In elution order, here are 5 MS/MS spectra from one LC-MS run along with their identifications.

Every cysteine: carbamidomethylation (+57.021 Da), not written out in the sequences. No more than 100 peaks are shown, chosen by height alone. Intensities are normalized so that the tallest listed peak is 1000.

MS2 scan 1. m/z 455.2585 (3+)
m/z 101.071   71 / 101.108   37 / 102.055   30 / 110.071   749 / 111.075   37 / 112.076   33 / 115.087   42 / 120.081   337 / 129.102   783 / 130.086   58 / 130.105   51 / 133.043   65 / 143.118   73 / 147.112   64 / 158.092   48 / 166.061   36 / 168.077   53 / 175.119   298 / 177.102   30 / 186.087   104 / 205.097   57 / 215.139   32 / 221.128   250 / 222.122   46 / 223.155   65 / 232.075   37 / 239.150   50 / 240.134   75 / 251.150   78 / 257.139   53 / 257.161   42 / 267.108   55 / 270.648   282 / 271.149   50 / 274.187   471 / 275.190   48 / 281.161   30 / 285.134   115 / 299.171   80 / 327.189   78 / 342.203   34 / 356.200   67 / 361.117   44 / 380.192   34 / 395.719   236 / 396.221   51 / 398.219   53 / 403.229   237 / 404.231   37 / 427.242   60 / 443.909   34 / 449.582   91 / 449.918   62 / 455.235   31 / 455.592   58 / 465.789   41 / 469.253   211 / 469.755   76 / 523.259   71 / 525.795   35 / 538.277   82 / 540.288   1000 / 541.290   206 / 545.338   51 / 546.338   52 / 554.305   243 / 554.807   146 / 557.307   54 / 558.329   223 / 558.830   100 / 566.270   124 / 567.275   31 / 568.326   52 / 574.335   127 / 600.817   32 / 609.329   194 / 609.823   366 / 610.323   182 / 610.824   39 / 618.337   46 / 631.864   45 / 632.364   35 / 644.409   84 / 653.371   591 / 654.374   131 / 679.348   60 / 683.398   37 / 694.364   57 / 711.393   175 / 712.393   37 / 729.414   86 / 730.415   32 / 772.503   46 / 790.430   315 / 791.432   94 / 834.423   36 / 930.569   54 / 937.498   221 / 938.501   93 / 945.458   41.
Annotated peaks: 175.119 y1+ +R, 274.187 y2+ +V, 403.229 y3+ +E, 540.288 y4+ +H, 270.648 y4++, 653.371 y5+ +I, 327.189 y5++, 790.430 y6+ +H, 395.719 y6++, 937.498 y7+ +F, 469.253 y7++, 525.795 y8++ +I, 554.305 y9++ +G, 618.337 y10++ +Q, 257.161 b2+ +KQ, 574.335 b5+ +GIF, 711.393 b6+ +H, 356.200 b6++, 158.092 y1-NH3+, 523.259 y4-NH3+, 609.329 y10-H2O++, 609.823 y10-NH3++, 239.150 b2-H2O+, 240.134 b2-NH3+, 120.081 b2-H2O++, 557.307 b5-NH3+, 694.364 b6-NH3+, 101.108 a1+, 546.338 a5+, 683.398 a6+, 449.582 p-NH3+++, 186.087 internal-QG, 223.155 internal-HI-CO, 251.150 internal-HI, 257.139 internal-FH-CO, 267.108 internal-HE, 285.134 internal-FH, 299.171 internal-QGI, 380.192 internal-IHE, 398.219 internal-IFH, 101.071 imm(Q), 102.055 imm(E), 110.071 imm(H), 111.075 imm(H) isotope, 271.149 y4++ isotope, 275.190 y2+ isotope, 396.221 y6++ isotope, 404.231 y3+ isotope, 449.918 p-NH3+++ isotope, 469.755 y7++ isotope, 541.290 y4+ isotope, 554.807 y9++ isotope, 610.323 y10-NH3++ isotope, 610.824 y10-NH3++ 2nd isotope, 654.374 y5+ isotope, 712.393 b6+ isotope, 791.432 y6+ isotope, 938.501 y7+ isotope
Peptide: KQGIFHIHEVR - 0.99

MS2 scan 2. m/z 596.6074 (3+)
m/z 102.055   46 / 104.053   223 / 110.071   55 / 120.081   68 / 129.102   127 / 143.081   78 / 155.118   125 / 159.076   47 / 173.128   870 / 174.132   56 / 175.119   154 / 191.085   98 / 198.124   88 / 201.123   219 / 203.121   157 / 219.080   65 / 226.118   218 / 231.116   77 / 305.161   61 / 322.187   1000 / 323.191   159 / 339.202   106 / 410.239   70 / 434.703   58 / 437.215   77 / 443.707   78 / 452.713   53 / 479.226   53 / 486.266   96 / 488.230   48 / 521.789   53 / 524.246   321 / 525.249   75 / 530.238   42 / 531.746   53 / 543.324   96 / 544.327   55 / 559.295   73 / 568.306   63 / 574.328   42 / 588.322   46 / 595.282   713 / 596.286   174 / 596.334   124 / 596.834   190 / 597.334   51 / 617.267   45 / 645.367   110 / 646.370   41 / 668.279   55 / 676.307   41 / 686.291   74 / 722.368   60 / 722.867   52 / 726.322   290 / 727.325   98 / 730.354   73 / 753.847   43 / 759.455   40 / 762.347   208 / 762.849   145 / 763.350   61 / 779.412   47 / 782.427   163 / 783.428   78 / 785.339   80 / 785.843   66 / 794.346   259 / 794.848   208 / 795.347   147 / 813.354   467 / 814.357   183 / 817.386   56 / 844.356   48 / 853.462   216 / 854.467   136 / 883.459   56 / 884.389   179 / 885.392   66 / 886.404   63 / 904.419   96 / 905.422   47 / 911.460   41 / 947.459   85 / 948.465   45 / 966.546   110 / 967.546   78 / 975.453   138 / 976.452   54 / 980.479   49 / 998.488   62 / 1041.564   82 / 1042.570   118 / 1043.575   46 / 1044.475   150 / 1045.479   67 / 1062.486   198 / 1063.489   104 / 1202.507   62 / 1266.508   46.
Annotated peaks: 175.119 y1+ +R, 322.187 y2+ +F, 437.215 y3+ +D, 524.246 y4+ +S, 726.322 y6+ +MA, 813.354 y7+ +S, 884.389 y8+ +A, 794.346 y14++, 201.123 b2+ +SL, 486.266 b4+ +ER, 730.354 b6+ +PM(ox), 817.386 b7+ +S, 904.419 b8+ +S, 452.713 b8++, 975.453 b9+ +A, 488.230 b9++, 1062.486 b10+ +S, 531.746 b10++, 676.307 b13++ +MAS, 305.161 y2-NH3+, 762.347 y14-CH4SO++, 785.339 y14-H2O++, 443.707 b8-H2O++, 911.460 b9-CH4SO+, 479.226 b9-H2O++, 998.488 b10-CH4SO+, 1044.475 b10-H2O+, 173.128 a2+, 947.459 a9+, 159.076 internal-SA, 191.085 internal-SM-CO, 219.080 internal-SM, 530.238 internal-ERPM(ox), 102.055 imm(E), 104.053 imm(M), 120.081 imm(F), 174.132 a2+ isotope, 323.191 y2+ isotope, 525.249 y4+ isotope, 727.325 y6+ isotope, 762.849 y14-CH4SO++ isotope, 763.350 y14-CH4SO++ 2nd isotope, 785.843 y14-H2O++ isotope, 794.848 y14++ isotope, 795.347 y14++ 2nd isotope, 814.357 y7+ isotope, 885.392 y8+ isotope, 905.422 b8+ isotope, 948.465 a9+ isotope, 976.452 b9+ isotope, 1045.479 b10-H2O+ isotope, 1063.489 b10+ isotope
Peptide: SLERPM(ox)SSASMASDFR - 0.99

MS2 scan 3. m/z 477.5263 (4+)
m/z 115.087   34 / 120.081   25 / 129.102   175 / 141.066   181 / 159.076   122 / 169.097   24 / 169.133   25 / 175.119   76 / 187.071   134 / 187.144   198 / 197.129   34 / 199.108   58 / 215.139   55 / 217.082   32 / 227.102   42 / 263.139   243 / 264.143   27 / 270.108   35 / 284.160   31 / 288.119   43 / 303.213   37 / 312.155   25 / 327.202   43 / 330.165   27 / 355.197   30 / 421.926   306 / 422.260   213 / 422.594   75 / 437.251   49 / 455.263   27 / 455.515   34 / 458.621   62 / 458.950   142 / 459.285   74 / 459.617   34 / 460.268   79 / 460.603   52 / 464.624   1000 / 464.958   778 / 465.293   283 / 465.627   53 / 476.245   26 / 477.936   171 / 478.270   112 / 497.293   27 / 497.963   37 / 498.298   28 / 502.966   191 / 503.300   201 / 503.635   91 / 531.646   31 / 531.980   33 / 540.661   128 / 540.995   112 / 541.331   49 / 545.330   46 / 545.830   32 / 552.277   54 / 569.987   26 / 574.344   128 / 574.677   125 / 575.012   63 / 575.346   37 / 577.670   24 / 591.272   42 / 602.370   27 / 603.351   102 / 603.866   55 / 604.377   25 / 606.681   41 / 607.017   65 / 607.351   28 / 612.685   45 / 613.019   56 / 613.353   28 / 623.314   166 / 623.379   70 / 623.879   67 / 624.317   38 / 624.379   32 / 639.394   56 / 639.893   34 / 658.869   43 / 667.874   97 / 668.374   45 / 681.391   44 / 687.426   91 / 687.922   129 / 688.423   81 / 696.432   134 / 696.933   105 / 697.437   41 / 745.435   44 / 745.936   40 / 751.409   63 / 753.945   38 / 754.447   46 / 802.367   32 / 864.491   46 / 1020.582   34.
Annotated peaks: 303.213 y2+ +RK, 687.426 y5+ +RLD, 696.432 y12++, 464.624 y12+++, 753.945 y13++ +D, 502.966 y13+++, 540.661 y14+++ +L, 574.344 y15+++ +T, 612.685 y16+++ +D, 187.071 b2+ +AD, 288.119 b3+ +T, 129.102 y1-H2O+, 639.394 y11-NH3++, 687.922 y12-NH3++, 270.108 b3-H2O+, 159.076 a2+, 312.155 internal-DTL-H2O, 330.165 internal-DTL, 464.958 y12+++ isotope, 465.293 y12+++ 2nd isotope, 465.627 y12+++ 3rd isotope, 503.300 y13+++ isotope, 503.635 y13+++ 2nd isotope, 540.995 y14+++ isotope, 541.331 y14+++ 2nd isotope, 574.677 y15+++ isotope, 575.012 y15+++ 2nd isotope, 575.346 y15+++ 3rd isotope, 613.019 y16+++ isotope, 613.353 y16+++ 2nd isotope, 639.893 y11-NH3++ isotope, 688.423 y12-NH3++ isotope, 696.933 y12++ isotope, 697.437 y12++ 2nd isotope, 754.447 y13++ isotope
Peptide: ADTLDPALLRPGRLDRK - 0.99

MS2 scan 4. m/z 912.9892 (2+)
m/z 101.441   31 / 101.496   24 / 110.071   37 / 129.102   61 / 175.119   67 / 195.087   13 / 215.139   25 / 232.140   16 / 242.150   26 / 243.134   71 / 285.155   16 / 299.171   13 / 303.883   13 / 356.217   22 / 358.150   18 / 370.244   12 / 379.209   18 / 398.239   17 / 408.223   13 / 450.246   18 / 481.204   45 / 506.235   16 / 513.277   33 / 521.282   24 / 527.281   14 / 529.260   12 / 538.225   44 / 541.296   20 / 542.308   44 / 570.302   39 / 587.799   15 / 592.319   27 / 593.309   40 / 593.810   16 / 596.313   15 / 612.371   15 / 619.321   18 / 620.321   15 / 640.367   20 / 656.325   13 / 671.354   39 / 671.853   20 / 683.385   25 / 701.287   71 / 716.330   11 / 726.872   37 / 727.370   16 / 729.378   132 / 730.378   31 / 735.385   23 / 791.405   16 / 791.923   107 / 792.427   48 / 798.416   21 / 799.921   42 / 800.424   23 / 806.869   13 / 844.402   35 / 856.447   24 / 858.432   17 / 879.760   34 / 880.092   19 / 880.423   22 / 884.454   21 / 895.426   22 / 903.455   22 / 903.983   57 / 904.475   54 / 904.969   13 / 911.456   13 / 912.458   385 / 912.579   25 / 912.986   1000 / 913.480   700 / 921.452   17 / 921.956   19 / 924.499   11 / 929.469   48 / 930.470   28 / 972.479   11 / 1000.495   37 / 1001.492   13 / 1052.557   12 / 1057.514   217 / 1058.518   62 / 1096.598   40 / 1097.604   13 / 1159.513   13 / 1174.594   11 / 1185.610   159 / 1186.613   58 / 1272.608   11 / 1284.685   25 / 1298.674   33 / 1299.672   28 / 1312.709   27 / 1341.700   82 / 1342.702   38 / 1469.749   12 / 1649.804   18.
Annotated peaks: 175.119 y1+ +R, 232.140 y2+ +G, 379.209 y3+ +F, 450.246 y4+ +A, 521.282 y5+ +A, 592.319 y6+ +A, 729.378 y7+ +H, 844.402 y8+ +D, 1000.495 y10+ +GV, 1057.514 y11+ +G, 529.260 y11++, 1185.610 y12+ +K, 593.309 y12++, 1284.685 y13+ +V, 1341.700 y14+ +G, 671.354 y14++, 1469.749 y15+ +Q, 735.385 y15++, 791.923 y16++ +L, 856.447 y17++ +E, 243.134 b2+ +LE, 356.217 b3+ +L, 541.296 b5+ +QG, 640.367 b6+ +V, 1096.598 b11+, 726.872 y15-NH3++, 215.139 a2+, 612.371 a6+, 903.983 p-H2O++, 912.986 p++, 242.150 internal-LQ, 285.155 internal-QGV, 299.171 internal-LQG, 398.239 internal-LQGV, 110.071 imm(H), 593.810 y12++ isotope, 671.853 y14++ isotope, 727.370 y15-NH3++ isotope, 730.378 y7+ isotope, 792.427 y16++ isotope, 913.480 p++ isotope, 1001.492 y10+ isotope, 1058.518 y11+ isotope, 1097.604 b11+ isotope, 1186.613 y12+ isotope, 1342.702 y14+ isotope
Peptide: LELQGVKGGVDHAAAFGR - 0.99

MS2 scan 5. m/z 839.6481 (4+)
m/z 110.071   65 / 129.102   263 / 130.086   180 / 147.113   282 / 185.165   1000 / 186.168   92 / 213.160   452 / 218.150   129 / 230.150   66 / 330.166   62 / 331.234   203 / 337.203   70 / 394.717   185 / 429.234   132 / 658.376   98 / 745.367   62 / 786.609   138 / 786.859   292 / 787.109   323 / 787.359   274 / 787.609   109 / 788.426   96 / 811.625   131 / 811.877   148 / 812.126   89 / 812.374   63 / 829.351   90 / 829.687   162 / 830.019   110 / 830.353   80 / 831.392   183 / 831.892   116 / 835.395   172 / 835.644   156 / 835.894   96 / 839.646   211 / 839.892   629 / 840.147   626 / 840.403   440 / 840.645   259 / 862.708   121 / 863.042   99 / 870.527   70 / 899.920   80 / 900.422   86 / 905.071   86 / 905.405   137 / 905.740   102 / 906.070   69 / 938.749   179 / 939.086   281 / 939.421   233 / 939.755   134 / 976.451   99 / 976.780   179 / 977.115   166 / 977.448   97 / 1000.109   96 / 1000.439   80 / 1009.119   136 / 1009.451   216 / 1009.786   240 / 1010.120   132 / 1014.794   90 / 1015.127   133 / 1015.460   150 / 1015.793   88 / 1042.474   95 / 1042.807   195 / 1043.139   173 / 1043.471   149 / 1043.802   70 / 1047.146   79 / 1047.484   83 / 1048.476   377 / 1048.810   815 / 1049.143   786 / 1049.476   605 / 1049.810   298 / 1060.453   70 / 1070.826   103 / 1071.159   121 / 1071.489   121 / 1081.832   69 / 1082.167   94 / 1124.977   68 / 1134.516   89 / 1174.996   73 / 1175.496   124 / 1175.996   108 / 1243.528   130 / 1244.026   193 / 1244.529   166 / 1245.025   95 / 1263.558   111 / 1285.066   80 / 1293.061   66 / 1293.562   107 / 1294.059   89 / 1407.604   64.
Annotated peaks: 147.113 y1+ +K, 218.150 y2+ +A, 331.234 y3+ +L, 337.203 y6++ +RAD, 788.426 y7+ +D, 394.717 y7++, 1134.516 y10+ +CAD, 1263.558 y11+ +E, 745.367 y13++ +LL, 831.392 y15++ +GD, 899.920 y16++ +H, 1174.996 y20++, 1243.528 y21++ +H, 829.351 y21+++, 1293.061 y22++ +V, 905.071 y23+++ +K, 938.749 y24+++ +T, 976.451 y25+++ +L, 1014.794 y26+++ +D, 1048.476 y27+++ +T, 786.609 y27++++, 213.160 b2+ +LV, 429.234 b4+ +TD, 870.527 b8+, 1009.119 b26+++, 129.102 y1-H2O+, 130.086 y1-NH3+, 185.165 a2+, 835.395 p-NH3++++, 839.646 p++++, 230.150 internal-TK, 330.166 internal-TDL, 110.071 imm(H), 186.168 a2+ isotope, 786.859 y27++++ isotope, 787.109 y27++++ 2nd isotope, 787.359 y27++++ 3rd isotope, 829.687 y21+++ isotope, 830.019 y21+++ 2nd isotope, 830.353 y21+++ 3rd isotope, 831.892 y15++ isotope, 835.644 p-NH3++++ isotope, 835.894 p-NH3++++ 2nd isotope, 839.892 p++++ isotope, 840.147 p++++ 2nd isotope, 840.403 p++++ 3rd isotope, 900.422 y16++ isotope, 905.405 y23+++ isotope, 905.740 y23+++ 2nd isotope, 906.070 y23+++ 3rd isotope, 939.086 y24+++ isotope, 939.421 y24+++ 2nd isotope, 939.755 y24+++ 3rd isotope, 976.780 y25+++ isotope, 977.115 y25+++ 2nd isotope, 977.448 y25+++ 3rd isotope, 1009.451 b26+++ isotope, 1009.786 b26+++ 2nd isotope, 1010.120 b26+++ 3rd isotope, 1015.127 y26+++ isotope, 1015.460 y26+++ 2nd isotope, 1015.793 y26+++ 3rd isotope, 1048.810 y27+++ isotope, 1049.143 y27+++ 2nd isotope, 1049.476 y27+++ 3rd isotope, 1175.496 y20++ isotope, 1175.996 y20++ 2nd isotope, 1244.026 y21++ isotope, 1244.529 y21++ 2nd isotope, 1245.025 y21++ 3rd isotope, 1293.562 y22++ isotope, 1294.059 y22++ 2nd isotope
Peptide: LVTDLTKVHTECCHGDLLECADDRADLAK - 0.99

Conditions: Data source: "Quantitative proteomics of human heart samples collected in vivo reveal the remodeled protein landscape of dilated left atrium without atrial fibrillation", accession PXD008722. Sampled organism(s): Homo sapiens. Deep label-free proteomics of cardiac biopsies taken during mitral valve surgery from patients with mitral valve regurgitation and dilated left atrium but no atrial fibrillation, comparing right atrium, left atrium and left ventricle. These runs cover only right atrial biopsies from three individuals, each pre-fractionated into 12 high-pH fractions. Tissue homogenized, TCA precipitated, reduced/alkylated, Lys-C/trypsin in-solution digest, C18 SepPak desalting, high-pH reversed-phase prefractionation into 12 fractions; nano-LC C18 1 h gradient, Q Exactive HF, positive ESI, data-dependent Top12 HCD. Experimental condition: material: right atrium biopsy; clinical group: mitral valve regurgitation; fraction: 10. The enzyme used for digestion was trypsin. The data were collected using HCD fragmentation.